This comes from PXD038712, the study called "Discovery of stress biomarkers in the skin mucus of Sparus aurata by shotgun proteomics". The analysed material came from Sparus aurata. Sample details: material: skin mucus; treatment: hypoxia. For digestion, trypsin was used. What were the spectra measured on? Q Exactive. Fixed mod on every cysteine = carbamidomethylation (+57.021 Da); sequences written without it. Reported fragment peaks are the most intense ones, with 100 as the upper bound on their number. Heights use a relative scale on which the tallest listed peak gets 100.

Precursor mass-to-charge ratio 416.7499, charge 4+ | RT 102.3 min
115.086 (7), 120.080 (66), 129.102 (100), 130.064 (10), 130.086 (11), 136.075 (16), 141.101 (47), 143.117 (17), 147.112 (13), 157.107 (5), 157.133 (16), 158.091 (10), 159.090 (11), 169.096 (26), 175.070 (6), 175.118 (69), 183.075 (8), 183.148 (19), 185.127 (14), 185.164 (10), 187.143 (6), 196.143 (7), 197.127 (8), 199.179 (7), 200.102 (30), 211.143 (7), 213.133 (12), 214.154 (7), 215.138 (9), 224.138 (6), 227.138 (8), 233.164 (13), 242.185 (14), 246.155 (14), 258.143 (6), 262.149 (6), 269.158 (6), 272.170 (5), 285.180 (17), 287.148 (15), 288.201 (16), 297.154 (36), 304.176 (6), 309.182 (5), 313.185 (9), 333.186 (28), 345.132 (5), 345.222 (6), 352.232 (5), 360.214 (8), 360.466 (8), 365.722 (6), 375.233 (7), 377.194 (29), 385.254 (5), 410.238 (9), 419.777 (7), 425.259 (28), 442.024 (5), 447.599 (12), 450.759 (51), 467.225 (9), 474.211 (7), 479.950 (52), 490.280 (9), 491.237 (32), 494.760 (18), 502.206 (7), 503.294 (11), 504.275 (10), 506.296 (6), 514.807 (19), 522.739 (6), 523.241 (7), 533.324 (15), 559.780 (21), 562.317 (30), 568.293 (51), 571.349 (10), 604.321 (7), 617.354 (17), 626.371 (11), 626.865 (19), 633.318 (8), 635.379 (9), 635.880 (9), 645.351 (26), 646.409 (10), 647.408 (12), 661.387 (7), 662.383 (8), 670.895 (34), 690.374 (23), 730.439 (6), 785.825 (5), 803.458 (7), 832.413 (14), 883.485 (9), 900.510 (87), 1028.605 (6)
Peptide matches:
1. (ac)-ALPAQLKPIQHHLR [0.99]
Mods: acetylation on the N-terminus
Formula: C76H126N24O18
Calculated mass: 1662.9682 Da
Bonds covered: 12 of 13
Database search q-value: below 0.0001
Protein: Vesicle (multivesicular body) trafficking 1 (VTA1, A0A671TUZ1)
Location: 2-15
Neutral mass: 1662.970 Da
Order not fixed by the main ion series: A1-L2
Fragment assignments: {"175.118": "y1", "288.201": "y2", "425.259": "y3", "213.133": "y3^2", "562.317": "y4", "690.374": "y5", "803.458": "y6", "900.510": "y7", "450.759": "y7^2", "1028.605": "y8", "514.807": "y8^2", "571.349": "y9^2", "635.379": "y10^2", "670.895": "y11^2", "447.599": "y11^3", "479.950": "y12^3", "360.214": "y12^4", "227.138": "b2", "157.107": "y1-H2O", "158.091": "y1-NH3", "883.485": "y7-NH3", "506.296": "y8-NH3^2", "626.865": "y10-NH3^2", "662.383": "y11-NH3^2", "297.154": "int. PAQ", "313.185": "int. AQL", "410.238": "int. LPAQ", "360.466": "y12^4+i", "635.880": "y10^2+i"}